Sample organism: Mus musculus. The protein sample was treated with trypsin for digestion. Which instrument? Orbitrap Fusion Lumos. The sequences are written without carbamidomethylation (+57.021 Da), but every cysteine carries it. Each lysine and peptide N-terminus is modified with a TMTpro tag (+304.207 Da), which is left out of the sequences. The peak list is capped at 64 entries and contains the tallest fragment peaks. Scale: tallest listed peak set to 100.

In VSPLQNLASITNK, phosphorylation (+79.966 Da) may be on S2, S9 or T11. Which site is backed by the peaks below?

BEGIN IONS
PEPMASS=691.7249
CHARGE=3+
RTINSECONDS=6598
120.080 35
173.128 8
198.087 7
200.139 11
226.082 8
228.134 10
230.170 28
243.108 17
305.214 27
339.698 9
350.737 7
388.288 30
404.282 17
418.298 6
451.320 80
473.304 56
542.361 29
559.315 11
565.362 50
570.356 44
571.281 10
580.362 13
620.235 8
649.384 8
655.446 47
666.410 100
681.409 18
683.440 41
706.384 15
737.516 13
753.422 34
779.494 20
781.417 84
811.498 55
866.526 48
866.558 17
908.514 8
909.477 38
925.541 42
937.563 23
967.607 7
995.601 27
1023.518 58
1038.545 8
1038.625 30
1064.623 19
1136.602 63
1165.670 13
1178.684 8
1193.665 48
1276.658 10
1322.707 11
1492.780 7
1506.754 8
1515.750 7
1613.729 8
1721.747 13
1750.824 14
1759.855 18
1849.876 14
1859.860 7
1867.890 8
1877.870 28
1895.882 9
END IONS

Ion(s) b4 at 781.417, b6 at 1023.518 and b7 at 1136.602: match for S2, no match for S9. With the modification on S2 there is a fit to y3 at 666.410, b4 at 781.417 and b7 at 1136.602; with it on T11 there is not. The peptide is VS(ph)PLQNLASITNK, with the modification on S2.

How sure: 99%
Identified fragments: y1 = 451.320, y2 = 565.362, y3 = 666.410, y4 = 779.494, y5 = 866.526, y6 = 937.563, b1 = 404.282, b2 = 571.281, b4 = 781.417, b5 = 909.477, b6 = 1023.518, b7 = 1136.602, y3-NH3 = 649.384, b2-H3PO4 = 473.304, b3-H3PO4 = 570.356, b4-H3PO4 = 683.440, b5-H3PO4 = 811.498, b6-H3PO4 = 925.541, b7-H3PO4 = 1038.625, b9-H2O = 1276.658, a4 = 753.422, int. NL-CO = 200.139, int. NL = 228.134, int. QN = 243.108, tag ion = 305.214